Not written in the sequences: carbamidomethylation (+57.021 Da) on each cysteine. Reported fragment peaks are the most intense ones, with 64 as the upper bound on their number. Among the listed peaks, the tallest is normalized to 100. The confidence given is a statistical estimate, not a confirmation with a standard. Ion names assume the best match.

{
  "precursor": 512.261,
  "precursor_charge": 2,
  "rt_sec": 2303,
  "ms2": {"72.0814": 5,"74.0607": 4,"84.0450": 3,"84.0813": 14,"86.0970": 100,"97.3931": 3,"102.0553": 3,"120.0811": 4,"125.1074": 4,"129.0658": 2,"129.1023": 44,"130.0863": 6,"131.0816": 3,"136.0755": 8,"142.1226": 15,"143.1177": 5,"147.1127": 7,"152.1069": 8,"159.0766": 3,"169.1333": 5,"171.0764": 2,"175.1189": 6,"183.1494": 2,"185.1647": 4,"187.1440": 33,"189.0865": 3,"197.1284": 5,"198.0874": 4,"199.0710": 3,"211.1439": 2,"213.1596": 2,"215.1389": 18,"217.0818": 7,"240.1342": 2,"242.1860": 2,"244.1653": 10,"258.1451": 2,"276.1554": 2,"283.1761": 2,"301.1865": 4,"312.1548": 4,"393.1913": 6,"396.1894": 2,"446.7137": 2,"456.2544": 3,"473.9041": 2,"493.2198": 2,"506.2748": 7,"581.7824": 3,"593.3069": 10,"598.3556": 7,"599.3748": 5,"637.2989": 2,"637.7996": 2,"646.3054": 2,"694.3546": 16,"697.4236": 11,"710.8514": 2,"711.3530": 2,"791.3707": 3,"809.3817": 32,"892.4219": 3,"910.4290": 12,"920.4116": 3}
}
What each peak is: 175.1189: y1 +R | 393.1913: y3 +SM | 506.2748: y4 +L | 593.3069: y5 +S | 694.3546: y6 +T | 809.3817: y7 +D | 910.4290: y8 +T | 215.1389: b2 +LT | 791.3707: y7-H2O | 396.1894: y7-H2O^2 | 892.4219: y8-H2O | 446.7137: y8-H2O^2 | 197.1284: b2-H2O | 312.1548: b3-H2O | 187.1440: a2 | 171.0764: int. TS-H2O | 189.0865: int. TS | 199.0710: int. TD-H2O | 217.0818: int. TD | 74.0607: imm T | 86.0970: imm L/I
Top hit: LTDTSLSMR [firm, 99%]
Molecular formula: C41H74N12O16S | Matched intensity: 55% | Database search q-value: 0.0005 | Protein match: VWFA domain-containing protein (PLOB_00034570, A0ABN8S3K8) | Organism: Porites lobata | Precursor neutral mass: 1022.507 Da

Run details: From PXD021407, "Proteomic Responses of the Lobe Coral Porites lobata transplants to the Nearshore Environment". Sample: Porites lobata. Reciprocal transplant experiment with lobe coral colonies from a polluted nearshore site and a less polluted offshore site, testing whether the populations are locally adapted. Fragments of three colonies per population were back- or cross-transplanted for 30 days (4 origin-by-site treatments) and the coral host proteome was compared. The proteins underwent trypsin digestion. Setup: Q Exactive, HCD.